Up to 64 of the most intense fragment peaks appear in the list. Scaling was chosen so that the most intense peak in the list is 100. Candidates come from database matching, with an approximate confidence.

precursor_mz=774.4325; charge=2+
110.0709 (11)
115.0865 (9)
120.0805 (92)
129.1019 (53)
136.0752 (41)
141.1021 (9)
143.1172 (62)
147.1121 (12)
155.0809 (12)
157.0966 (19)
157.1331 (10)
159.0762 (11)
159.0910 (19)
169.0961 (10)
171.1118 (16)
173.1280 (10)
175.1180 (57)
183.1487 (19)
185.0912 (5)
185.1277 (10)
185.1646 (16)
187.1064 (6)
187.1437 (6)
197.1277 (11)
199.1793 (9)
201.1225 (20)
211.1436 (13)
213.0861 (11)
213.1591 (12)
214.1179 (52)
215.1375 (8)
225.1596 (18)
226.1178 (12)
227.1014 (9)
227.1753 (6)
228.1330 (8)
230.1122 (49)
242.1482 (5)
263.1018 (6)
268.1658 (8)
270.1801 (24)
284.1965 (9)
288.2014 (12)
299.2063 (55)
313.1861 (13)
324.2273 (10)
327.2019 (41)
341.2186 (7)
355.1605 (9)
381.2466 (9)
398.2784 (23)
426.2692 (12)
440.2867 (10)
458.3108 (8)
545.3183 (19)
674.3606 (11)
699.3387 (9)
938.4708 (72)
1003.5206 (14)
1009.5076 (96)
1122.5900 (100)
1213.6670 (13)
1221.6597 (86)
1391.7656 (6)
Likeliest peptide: GVGIVLAYTEAWLR
Probability: 99%
Other possibilities: n/a
Mods: none
Molecular formula: C73H114N18O19
Mass error: -0.2 ppm
Matched intensity: 65%
Cleavages seen: 10 of 13
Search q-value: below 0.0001
Neutral mass: 1546.850 Da
Ions assigned: 129.1019 -> a2+, 136.0752 -> Imm-Y, 143.1172 -> internal GI-CO, 157.0966 -> b2+, 157.1331 -> internal LA-CO, 159.0910 -> Imm-W, 171.1118 -> internal GI, 175.1180 -> y1+, 185.1277 -> internal LA, 185.1646 -> internal IV-CO, 213.1591 -> internal IV, 214.1179 -> b3+, 270.1801 -> internal VGI, 284.1965 -> internal VLA, 288.2014 -> y2+, 299.2063 -> a4+, 327.2019 -> b4+, 398.2784 -> a5+, 426.2692 -> b5+, 545.3183 -> y4+, 674.3606 -> y5+, 938.4708 -> y7+, 1009.5076 -> y8+, 1122.5900 -> y9+, 1221.6597 -> y10+, 1391.7656 -> y12+

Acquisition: Sample origin: Phaeodactylum tricornutum. Peptides were generated by digestion with trypsin. MS instrument: Q Exactive Plus.